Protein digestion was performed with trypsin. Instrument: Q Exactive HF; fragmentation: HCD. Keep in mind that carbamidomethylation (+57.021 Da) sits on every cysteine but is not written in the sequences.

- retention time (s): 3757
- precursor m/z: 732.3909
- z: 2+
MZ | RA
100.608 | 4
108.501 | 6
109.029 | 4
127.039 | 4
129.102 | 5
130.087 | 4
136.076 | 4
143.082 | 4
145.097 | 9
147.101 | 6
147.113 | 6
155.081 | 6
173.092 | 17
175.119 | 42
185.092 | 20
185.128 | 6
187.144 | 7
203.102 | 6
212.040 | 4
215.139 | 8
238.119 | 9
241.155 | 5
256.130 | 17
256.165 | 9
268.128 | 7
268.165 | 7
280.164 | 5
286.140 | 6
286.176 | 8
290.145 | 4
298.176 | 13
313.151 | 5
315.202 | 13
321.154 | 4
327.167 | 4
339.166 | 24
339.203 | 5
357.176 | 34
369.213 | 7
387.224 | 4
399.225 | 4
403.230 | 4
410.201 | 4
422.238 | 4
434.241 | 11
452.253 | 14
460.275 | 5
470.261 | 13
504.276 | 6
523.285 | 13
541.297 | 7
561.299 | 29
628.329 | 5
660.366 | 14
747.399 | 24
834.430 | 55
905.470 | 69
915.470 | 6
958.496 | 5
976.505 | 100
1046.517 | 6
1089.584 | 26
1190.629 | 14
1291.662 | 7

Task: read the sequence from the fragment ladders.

With m/z 732.3909 and charge 2+, the precursor has a neutral mass of 1462.767 Da.

y ladder (C-terminus first), start = water + proton (19.018):
y1 175.119: +156.101 = R
y2 290.145: +115.026 = D
y3 403.230: +113.085 = L/I
y4 504.276: +101.046 = T
y5 561.299: +57.023 = G
y6 660.366: +99.067 = V
y7 747.399: +87.033 = S
y8 834.430: +87.031 = S
y9 905.470: +71.040 = A
y10 976.505: +71.035 = A
y11 1089.584: +113.079 = L/I
y12 1190.629: +101.045 = T
How far from the last y ion to MH+? 273.15 = a stretch that the mass alone does not identify

Combined: (273.15 Da)TLAASSVGTLDR. These steps give only the mass of each gap. Mass does not tell L from I, so L stands for either.

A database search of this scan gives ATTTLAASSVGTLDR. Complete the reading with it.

- ATT: calculated 273.132, observed 273.15
Total: 1462.763 Da calculated, 1462.767 Da from the precursor.

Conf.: 99%
Fragment matches: 175.119 = y1, 290.145 = y2, 403.230 = y3, 504.276 = y4, 561.299 = y5, 660.366 = y6, 747.399 = y7, 834.430 = y8, 905.470 = y9, 976.505 = y10, 1089.584 = y11, 1190.629 = y12, 173.092 = b2, 958.496 = y10-H2O, 155.081 = b2-H2O, 256.130 = b3-H2O, 357.176 = b4-H2O, 470.261 = b5-H2O, 541.297 = b6-H2O, 145.097 = a2, 143.082 = int(AA), 185.092 = int(TT-H2O), 185.128 = int(LA), 187.144 = int(TL-CO), 203.102 = int(TT), 215.139 = int(TL), 256.165 = int(LAA), 268.165 = int(TLA-H2O), 286.176 = int(TLA), 387.224 = int(TTLA)